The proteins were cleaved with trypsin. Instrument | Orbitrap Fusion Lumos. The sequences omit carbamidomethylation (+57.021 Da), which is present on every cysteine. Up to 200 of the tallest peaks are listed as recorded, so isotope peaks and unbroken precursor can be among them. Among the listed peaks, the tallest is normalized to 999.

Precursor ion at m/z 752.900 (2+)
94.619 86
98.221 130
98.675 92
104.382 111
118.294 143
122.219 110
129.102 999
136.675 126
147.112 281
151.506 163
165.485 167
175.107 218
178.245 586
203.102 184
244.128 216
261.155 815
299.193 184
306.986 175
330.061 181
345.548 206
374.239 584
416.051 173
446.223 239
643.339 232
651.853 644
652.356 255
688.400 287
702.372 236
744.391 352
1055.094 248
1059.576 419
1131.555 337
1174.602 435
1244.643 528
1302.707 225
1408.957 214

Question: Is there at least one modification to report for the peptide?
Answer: Nope.

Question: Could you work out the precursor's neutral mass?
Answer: Neutral mass = 2 × (m/z − 1.00728) = 1503.785 Da.

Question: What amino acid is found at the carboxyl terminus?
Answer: K, lysine.

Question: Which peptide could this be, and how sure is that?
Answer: TTKDENKNTVINK, 0.99

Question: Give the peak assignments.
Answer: y1-18 (129.102); y1 (147.112); a2 (175.107); b2 (203.102); y2-17 (244.128); y2 (261.155); y3 (374.239); b4 (446.223); y11-17^2 (643.339); y11^2 (651.853); y11^2 M+1 (652.356); y6 (688.400); y12^2 (702.372); precursor-17^2 (744.391); y9 (1059.576); b10 (1131.555); y10 (1174.602); b11 (1244.643); y11 (1302.707)

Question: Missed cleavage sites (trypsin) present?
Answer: 2 missed, following K3 and K7.